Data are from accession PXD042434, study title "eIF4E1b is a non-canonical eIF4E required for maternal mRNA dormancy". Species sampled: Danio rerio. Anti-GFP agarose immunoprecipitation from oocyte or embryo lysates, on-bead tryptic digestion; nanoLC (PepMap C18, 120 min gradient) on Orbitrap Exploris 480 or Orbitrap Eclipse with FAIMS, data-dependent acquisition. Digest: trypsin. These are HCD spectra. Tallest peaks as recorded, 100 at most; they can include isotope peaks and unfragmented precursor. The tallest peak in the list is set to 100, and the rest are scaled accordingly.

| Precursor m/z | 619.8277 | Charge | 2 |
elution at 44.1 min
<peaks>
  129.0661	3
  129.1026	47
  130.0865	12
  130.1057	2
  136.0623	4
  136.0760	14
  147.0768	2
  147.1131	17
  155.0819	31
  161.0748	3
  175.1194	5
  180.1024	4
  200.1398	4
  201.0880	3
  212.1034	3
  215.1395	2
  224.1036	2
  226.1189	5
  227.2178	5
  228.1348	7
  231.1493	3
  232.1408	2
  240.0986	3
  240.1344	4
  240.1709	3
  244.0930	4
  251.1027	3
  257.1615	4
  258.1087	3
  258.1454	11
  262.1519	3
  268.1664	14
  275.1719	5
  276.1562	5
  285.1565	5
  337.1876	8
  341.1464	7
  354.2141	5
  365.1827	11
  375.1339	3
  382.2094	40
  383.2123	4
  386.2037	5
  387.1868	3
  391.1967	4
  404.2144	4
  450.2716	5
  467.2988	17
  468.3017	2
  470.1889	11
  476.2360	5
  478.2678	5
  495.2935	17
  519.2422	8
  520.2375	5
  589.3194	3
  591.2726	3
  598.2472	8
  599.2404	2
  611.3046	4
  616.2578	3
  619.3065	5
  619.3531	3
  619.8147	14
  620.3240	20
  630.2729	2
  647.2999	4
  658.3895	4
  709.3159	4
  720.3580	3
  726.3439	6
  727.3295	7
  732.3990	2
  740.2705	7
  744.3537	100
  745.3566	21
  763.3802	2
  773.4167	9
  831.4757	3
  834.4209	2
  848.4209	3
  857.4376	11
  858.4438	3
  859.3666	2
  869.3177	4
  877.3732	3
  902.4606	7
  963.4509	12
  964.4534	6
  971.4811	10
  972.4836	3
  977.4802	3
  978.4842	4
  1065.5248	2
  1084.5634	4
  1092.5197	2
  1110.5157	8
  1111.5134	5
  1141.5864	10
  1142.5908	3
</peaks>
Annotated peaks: y1 +K (147.1131); y2 +Q (275.1719); y3 +E (404.2144); y4 +D (519.2422); y5 +Q (647.2999); y6 +P (744.3537); y7 +I (857.4376); y8 +N (971.4811); y9 +L (1084.5634); y10 +G (1141.5864); b2 +PG (155.0819); b3 +L (268.1664); b4 +N (382.2094); b5 +I (495.2935); y1-18 (129.1026); y1-17 (130.0865); y2-18 (257.1615); y2-17 (258.1454); y3-18 (386.2037); y3-17 (387.1868); y5-17 (630.2729); y6-18 (726.3439); y6-17 (727.3295); b4-17 (365.1827); b5-17 (478.2678); a3 (240.1709); a4 (354.2141); a5 (467.2988); precursor-17(2+) (611.3046); internal LN-28 (200.1398); internal PQ (226.1189); internal LN (228.1348); internal EQ-18 (240.0986); internal QD (244.0930); internal EQ (258.1087); internal GLN (285.1565); internal PQD (341.1464); internal PQDE (470.1889); internal PQDEQ (598.2472); y1-18 13C (130.1057); b4 13C (383.2123); a5 13C (468.3017); y6 13C (745.3566); y7 13C (858.4438); y8 13C (972.4836); y10 13C (1142.5908)
First choice: PGLNIPQDEQK
Estimated probability: 0.90
Competing matches: none
PTMs: none | Formula: C53H87N15O19 | Theoretical neutral mass: 1237.6303 Da | Precursor mass error: +8.5 ppm | Organism: Danio rerio